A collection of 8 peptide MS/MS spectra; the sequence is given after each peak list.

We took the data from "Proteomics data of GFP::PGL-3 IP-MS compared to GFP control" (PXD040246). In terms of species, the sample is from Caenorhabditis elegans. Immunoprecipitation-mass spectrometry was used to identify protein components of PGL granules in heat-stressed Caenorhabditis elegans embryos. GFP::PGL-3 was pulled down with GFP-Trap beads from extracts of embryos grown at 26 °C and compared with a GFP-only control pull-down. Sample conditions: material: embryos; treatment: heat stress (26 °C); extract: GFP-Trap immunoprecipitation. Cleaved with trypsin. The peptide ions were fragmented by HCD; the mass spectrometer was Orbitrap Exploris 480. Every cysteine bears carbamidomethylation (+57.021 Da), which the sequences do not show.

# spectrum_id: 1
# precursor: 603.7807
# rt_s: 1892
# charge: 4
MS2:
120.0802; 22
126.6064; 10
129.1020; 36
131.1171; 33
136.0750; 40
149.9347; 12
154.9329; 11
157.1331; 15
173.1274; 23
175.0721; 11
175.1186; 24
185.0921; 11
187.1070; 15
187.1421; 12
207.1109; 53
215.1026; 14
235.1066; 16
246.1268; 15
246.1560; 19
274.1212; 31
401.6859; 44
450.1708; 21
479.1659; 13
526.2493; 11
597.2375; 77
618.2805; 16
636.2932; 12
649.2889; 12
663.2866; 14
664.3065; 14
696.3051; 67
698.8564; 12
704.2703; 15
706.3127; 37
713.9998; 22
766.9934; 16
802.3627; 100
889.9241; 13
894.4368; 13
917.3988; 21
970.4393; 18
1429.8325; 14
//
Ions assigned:
120.0802 immonium F
175.1186 y1
246.1268 a2
274.1212 b2
450.1708 y3
597.2375 y4
696.3051 y5
802.3627 b13(2+)
889.9241 y14(2+)
First choice: LCSICNKPEKEDEIVFCDR (0.90)
PTMs: only the fixed ones
Formula: C100H162N28O35S3
Cleavages seen: 7 of 18
Source protein: PHD finger protein 10 (phf-10, Q2A950)

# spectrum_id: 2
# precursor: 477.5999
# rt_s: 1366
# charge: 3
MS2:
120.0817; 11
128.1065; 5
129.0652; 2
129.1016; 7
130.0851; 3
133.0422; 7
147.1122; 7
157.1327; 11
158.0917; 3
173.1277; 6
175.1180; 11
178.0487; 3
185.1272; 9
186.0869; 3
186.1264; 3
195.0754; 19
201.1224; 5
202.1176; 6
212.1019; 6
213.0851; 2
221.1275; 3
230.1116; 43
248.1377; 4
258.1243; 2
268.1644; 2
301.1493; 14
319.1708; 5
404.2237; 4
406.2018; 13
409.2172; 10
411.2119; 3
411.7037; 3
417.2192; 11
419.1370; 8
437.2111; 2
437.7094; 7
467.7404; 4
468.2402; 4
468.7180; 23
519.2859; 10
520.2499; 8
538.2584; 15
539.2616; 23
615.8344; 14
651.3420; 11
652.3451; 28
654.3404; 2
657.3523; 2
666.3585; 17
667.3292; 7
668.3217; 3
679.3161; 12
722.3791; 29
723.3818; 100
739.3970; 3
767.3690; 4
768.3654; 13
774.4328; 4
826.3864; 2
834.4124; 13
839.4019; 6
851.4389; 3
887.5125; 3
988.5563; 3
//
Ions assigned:
129.1016 y1-H2O
130.0851 y1-NH3
147.1122 y1
173.1277 a2
201.1224 b2
615.8344 y12(2+)
657.3523 b7
666.3585 y13(2+)
774.4328 y7
887.5125 y8
988.5563 y9
First choice: VTGGQTLKEELGAK (0.90)
PTMs: none
Formula: C61H107N17O22
Cleavages seen: 6 of 13
Source protein: TPR_REGION domain-containing protein (tftc-3, Q95PV7)

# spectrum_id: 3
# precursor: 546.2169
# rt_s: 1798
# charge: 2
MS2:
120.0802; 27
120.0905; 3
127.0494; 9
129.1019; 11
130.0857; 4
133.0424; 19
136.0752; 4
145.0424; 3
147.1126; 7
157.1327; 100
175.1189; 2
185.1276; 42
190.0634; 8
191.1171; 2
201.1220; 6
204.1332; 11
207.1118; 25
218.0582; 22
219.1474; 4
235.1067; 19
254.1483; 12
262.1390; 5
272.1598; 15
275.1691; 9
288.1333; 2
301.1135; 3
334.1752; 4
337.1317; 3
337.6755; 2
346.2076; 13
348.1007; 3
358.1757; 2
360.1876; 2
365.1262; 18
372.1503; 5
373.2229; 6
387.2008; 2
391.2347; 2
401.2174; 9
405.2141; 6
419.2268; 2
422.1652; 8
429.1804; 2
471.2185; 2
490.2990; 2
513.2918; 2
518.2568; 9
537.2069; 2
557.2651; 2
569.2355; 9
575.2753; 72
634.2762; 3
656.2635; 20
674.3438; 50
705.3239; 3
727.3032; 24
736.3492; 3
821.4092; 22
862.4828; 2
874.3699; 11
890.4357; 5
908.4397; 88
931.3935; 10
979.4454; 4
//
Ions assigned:
120.0802 immonium F
129.1019 y1-H2O
130.0857 y1-NH3
133.0424 a1
147.1126 y1
190.0634 a2
218.0582 b2
262.1390 y2
337.1317 a3
365.1262 b3
422.1652 y3
429.1804 y7-NH3(2+)
537.2069 prec-H2O(2+)
569.2355 y4
656.2635 y5
727.3032 y6
874.3699 y7
931.3935 y8
First choice: CGFASFCDK (0.99)
PTMs: only the fixed ones
Formula: C46H66N12O15S2
Cleavages seen: 8 of 8
Source protein: GILT-like protein F37H8.5 (F37H8.5, O17861)

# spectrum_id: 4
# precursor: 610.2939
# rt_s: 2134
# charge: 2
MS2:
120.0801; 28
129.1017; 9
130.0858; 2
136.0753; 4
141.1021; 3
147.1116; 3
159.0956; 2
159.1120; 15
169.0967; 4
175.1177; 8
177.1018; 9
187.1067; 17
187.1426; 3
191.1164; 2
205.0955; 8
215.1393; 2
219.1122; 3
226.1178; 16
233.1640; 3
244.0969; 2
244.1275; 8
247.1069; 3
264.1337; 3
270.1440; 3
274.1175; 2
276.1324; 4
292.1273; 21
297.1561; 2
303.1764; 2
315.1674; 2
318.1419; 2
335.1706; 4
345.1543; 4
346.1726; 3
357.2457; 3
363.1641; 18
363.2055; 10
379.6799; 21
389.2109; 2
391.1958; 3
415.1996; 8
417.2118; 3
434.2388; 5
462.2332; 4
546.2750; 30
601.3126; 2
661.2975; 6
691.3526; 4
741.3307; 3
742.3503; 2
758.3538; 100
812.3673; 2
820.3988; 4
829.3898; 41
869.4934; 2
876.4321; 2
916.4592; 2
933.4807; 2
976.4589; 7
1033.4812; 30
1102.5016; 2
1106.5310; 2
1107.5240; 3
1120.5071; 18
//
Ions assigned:
120.0801 immonium F
159.1120 a2
169.0967 b2-H2O
175.1177 y1
177.1018 int(GF-CO)
187.1067 b2
191.1164 int(FA-CO)
205.0955 int(GF)
219.1122 int(FA)
226.1178 b3-H2O
244.1275 b3
274.1175 int(SGF-H2O)
276.1324 int(GFA)
292.1273 int(SGF)
303.1764 y2
363.1641 int(SGFA)
379.6799 y6(2+)
391.1958 b4
415.1996 y7(2+)
434.2388 a5
462.2332 b5
546.2750 y4
661.2975 y5
741.3307 y6-NH3
758.3538 y6
812.3673 y7-NH3
829.3898 y7
976.4589 y8
1033.4812 y9
1102.5016 y10-H2O
1120.5071 y10
First choice: VSGFAPDGWQR (0.99)
PTMs: none
Formula: C55H78N16O16
Cleavages seen: 9 of 10
Source protein: Uncharacterized helicase C28H8.3 (C28H8.3, Q09475)

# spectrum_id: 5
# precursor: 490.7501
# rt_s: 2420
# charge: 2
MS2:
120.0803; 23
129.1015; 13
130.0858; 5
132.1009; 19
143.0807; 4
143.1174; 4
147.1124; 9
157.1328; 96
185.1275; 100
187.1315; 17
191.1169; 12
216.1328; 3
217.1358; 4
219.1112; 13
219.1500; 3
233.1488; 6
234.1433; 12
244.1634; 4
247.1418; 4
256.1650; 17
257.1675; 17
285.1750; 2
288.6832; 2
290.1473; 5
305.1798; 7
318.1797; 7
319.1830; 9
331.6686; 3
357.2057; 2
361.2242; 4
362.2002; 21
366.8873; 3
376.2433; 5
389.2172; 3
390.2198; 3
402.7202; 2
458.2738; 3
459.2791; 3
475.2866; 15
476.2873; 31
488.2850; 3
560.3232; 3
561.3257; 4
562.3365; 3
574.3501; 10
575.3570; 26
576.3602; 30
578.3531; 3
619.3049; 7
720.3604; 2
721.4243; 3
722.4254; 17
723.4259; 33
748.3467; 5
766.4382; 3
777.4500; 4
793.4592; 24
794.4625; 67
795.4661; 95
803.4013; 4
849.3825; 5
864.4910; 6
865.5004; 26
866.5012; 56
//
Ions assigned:
120.0803 immonium F
132.1009 y1
233.1488 y2
619.3049 b5
748.3467 b6
First choice: KLDFDETL (0.90)
PTMs: none
Formula: C44H69N9O16
Cleavages seen: 3 of 7
Source protein: BUB1 N-terminal domain-containing protein (san-1, O02053)

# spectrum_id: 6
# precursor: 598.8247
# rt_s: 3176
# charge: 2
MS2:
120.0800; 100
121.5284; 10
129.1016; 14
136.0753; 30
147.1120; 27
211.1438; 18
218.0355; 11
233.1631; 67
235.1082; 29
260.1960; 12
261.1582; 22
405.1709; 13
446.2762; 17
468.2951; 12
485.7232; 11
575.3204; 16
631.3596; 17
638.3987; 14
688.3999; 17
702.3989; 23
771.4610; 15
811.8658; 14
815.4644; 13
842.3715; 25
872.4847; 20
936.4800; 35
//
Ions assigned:
120.0800 immonium F
129.1016 y1-H2O
147.1120 y1
233.1631 a2
260.1960 y2
261.1582 b2
446.2762 y3
575.3204 y4
688.3999 y5
872.4847 y7-CH4SO
936.4800 y7
First choice: LFTM[Oxidation]IEWIK (0.99)
PTMs: oxidation on M4
Formula: C58H89N11O14S
Cleavages seen: 6 of 8
Source protein: Leucine--tRNA ligase (lars-1, Q09996)

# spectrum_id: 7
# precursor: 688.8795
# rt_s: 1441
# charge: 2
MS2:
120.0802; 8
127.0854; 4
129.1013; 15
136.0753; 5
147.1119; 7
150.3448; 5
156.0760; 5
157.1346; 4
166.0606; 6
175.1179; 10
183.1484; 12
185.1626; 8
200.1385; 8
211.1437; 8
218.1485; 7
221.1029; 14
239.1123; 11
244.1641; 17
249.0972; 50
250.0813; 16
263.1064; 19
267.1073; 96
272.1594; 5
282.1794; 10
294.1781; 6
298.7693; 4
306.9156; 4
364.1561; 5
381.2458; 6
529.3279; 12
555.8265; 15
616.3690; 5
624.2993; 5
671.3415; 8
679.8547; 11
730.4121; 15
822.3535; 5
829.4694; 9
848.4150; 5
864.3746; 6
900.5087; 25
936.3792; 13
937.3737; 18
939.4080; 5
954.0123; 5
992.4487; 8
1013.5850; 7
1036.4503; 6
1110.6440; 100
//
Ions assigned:
129.1013 y1-H2O
147.1119 y1
183.1484 int(PI-CO)
200.1385 y2-H2O
211.1437 int(PI)
218.1485 y2
239.1123 a2
249.0972 b2-H2O
267.1073 b2
282.1794 int(PIA)
364.1561 b3
381.2458 int(PIAV)
529.3279 y5
555.8265 y11(2+)
616.3690 y6
730.4121 y7
829.4694 y8
848.4150 b8
900.5087 y9
1013.5850 y10
1110.6440 y11
First choice: EHPIAVNSPTLAK (0.99)
PTMs: none
Formula: C61H101N17O19
Cleavages seen: 9 of 12
Source protein: BCAS3 WD40 domain-containing protein (CELE_F56C9.10, A0A486WY26)

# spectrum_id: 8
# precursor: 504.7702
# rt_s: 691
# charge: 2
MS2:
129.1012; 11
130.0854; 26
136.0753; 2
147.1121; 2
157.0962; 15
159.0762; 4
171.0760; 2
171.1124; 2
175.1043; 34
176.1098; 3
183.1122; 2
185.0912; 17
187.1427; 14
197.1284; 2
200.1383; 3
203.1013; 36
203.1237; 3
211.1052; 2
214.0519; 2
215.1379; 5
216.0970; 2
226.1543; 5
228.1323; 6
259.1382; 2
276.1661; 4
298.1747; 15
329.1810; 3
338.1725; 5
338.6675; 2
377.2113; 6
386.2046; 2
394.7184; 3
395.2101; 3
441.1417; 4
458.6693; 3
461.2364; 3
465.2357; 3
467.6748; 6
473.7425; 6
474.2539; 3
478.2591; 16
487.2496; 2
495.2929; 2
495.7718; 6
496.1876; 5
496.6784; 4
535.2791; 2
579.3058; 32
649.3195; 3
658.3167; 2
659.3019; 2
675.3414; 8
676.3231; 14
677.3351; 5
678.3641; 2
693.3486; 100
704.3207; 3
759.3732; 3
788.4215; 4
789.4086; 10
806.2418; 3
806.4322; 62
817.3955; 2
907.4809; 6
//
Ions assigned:
175.1043 a2
176.1098 a2 13C
185.0912 b2-H2O
187.1427 int(TI-CO)
197.1284 int(TI-H2O)
200.1383 int(IN-CO)
203.1013 b2
215.1379 int(TI)
216.0970 int(NT)
228.1323 int(IN)
259.1382 y2-NH3
276.1661 y2
298.1747 b3-H2O
329.1810 int(TIN)
338.1725 y6-H2O(2+)
338.6675 y6-NH3(2+)
377.2113 y3
394.7184 y7-H2O(2+)
395.2101 y7-NH3(2+)
461.2364 y4-NH3
478.2591 y4
579.3058 y5
675.3414 y6-H2O
676.3231 y6-NH3
693.3486 y6
788.4215 y7-H2O
789.4086 y7-NH3
806.4322 y7
817.3955 b8-NH3
907.4809 y8
First choice: TTINTTTTR (0.99)
PTMs: none
Formula: C40H73N13O17
Cleavages seen: 7 of 8
Source protein: LEM protein 2 (lem-2, Q9XTB5)